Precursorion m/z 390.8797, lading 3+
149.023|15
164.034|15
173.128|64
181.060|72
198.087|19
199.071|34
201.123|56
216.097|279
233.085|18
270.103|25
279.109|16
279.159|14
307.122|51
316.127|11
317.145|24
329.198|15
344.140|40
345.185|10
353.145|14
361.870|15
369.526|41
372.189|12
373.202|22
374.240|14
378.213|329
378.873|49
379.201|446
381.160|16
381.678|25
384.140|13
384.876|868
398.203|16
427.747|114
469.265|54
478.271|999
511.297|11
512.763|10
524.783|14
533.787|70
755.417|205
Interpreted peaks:
173.128	int TV-28
198.087	b2-18
199.071	b2-17
201.123	int TV
216.097	b2
317.145	b3
361.870	y9^3
374.240	y3
378.213	y6^2
384.876	prec-18^3
398.203	b4-18
427.747	y7^2
469.265	y8-18^2
478.271	y8^2
511.297	y4
512.763	b9^2
533.787	y9-17^2
755.417	y6
Putative peptide: SQTVPFHLNK, probable
Monoisotopic mass: 1169.6193 Da
Precursor mass error: -1.7 ppm
Intensity explained: 77%
Bond coverage: 7 of 9
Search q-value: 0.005
Source protein: Protein TASOR 2 (Tasor2, Q5DTT3)
Species: Mus musculus
Order not shown by the fragments: P5-F6, L8-N9

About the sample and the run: The sample derives from Mus musculus. The sample: strain: mouse embryonic stem cells; material: nuclear extract; treatment: DSSO cross-linking; extract: anti-ARID1A immunoprecipitation, high-pH reversed-phase fractionated. Proteins were proteolysed with trypsin. The fragmentation method was CID, and the measurements were made on Orbitrap Fusion Lumos.